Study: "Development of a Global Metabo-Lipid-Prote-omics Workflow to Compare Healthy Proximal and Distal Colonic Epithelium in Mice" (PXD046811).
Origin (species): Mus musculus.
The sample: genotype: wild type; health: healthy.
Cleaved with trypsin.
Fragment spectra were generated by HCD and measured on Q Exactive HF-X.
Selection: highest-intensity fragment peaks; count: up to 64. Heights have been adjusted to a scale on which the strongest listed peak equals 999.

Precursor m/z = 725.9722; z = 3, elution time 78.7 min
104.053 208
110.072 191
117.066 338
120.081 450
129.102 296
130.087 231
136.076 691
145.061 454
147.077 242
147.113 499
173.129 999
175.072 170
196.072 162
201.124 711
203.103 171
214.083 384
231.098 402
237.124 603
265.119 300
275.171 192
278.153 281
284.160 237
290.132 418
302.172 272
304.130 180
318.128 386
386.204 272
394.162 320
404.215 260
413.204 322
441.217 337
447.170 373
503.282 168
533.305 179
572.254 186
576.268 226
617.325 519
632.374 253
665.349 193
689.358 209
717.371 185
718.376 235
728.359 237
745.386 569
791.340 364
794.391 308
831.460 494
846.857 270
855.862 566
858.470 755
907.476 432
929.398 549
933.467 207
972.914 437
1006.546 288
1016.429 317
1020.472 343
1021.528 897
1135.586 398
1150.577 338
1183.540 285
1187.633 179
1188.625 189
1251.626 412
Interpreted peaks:
- 147.11: y1+
- 278.15: y2+
- 441.22: y3+
- 1020.47: y8+
- 1183.54: y9+
- 791.34: y12++
- 855.86: y13++
- 929.40: y14++
- 972.91: y15++
- 1016.43: y16++
- 145.06: b2+
- 129.10: y1-H2O+
- 130.09: y1-NH3+
- 846.86: y13-H2O++
- 214.08: b3-H2O+
- 117.07: a2+
- 104.05: immonium M
- 110.07: immonium H
- 120.08: immonium F
- 136.08: immonium Y
ID: GSSSFEC[+57.0215]THYSSYLEYMK
Conf.: 99%
Mods: carbamidomethylation on C7
Elemental formula: C95H134N22O33S2
Monoisotopic mass: 2174.8925 Da
Mass error: +1.0 ppm
Backbone bonds with an ion: 10 of 17
Source protein: Catechol O-methyltransferase (Comt, O88587)
Organism: Mus musculus